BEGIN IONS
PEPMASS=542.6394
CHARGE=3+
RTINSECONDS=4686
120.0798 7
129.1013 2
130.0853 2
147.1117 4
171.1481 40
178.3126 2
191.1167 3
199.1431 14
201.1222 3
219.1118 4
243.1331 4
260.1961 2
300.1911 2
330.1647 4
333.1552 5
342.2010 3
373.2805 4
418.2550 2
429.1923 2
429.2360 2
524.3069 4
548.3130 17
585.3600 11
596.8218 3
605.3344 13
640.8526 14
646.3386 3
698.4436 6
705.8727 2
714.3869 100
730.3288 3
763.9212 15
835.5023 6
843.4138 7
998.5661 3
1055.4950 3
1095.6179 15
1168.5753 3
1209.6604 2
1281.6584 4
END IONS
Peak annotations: {"147.11": "y1 +K", "260.20": "y2 +L", "373.28": "y3 +L", "585.36": "y5 +PD", "698.44": "y6 +I", "835.50": "y7 +H", "418.26": "y7²⁺", "998.57": "y8 +Y", "1095.62": "y9 +P", "548.31": "y9²⁺", "1209.66": "y10 +N", "605.33": "y10²⁺", "640.85": "y11²⁺ +A", "714.39": "y12²⁺ +F", "763.92": "y13²⁺ +V", "199.14": "b2 +VV", "129.10": "y1-H2O", "130.09": "y1-NH3", "596.82": "y10-NH3²⁺", "705.87": "y12-NH3²⁺", "171.15": "a2", "191.12": "FA-CO internal", "219.11": "FA internal", "333.16": "FAN internal", "342.20": "DLL internal", "120.08": "imm(F)"}
ID: VVFANPYHIPDLLK (prob. 99%)
Molecular formula: C79H120N18O19; Monoisotopic mass: 1624.8977 Da; Precursor error: -0.8 ppm; Bond coverage: 12 of 13; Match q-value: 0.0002; Observed mass: 1624.896 Da; Stretches of unproven order: P10-D11

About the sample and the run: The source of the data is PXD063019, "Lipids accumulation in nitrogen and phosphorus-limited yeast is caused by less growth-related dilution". Organisms in this study: Yarrowia lipolytica and Rhodotorula toruloides. The peptides come from proteins digested with trypsin. The experiment used HCD for fragmentation.